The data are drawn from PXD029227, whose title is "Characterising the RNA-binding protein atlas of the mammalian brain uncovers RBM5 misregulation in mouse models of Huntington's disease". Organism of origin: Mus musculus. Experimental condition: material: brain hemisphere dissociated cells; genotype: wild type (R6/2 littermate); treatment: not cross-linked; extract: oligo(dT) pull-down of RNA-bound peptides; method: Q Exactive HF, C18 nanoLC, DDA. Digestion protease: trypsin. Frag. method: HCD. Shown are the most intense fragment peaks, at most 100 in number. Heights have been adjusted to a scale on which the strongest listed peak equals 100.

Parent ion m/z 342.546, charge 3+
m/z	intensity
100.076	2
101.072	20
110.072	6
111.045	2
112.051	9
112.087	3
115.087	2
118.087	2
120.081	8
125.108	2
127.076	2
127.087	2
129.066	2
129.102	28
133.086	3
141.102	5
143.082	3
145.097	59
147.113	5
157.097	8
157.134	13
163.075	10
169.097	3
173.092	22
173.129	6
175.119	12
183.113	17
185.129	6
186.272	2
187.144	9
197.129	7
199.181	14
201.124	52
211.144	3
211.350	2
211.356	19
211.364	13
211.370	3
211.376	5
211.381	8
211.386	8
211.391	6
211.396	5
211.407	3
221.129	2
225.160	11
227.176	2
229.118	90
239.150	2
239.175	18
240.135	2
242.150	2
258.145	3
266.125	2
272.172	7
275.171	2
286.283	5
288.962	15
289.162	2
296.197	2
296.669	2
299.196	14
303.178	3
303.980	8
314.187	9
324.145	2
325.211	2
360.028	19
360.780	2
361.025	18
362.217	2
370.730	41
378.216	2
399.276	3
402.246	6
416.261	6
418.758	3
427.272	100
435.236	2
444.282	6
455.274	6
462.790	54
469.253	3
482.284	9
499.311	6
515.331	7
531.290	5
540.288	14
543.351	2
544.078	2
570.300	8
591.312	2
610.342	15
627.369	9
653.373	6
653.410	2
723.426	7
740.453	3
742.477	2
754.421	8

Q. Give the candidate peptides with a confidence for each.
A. TALLQARPR [99%]

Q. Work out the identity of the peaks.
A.
y1 175.119
y2 272.172
y4 499.311
y5 627.369
y5++ 314.187
y6 740.453
y6++ 370.730
y7++ 427.272
y8++ 462.790
b2 173.092
y4-NH3 482.284
y5-NH3 610.342
y6-NH3 723.426
y6-NH3++ 362.217
y7-NH3++ 418.758
a2 145.097
Q immonium 101.072
R-NH3 immonium 112.087
Probably mixed in: IGVTLAGHQK (3+), giving y1 147.113, y2 275.171, y4 469.253, y5 540.288, y6 653.373, y7 754.421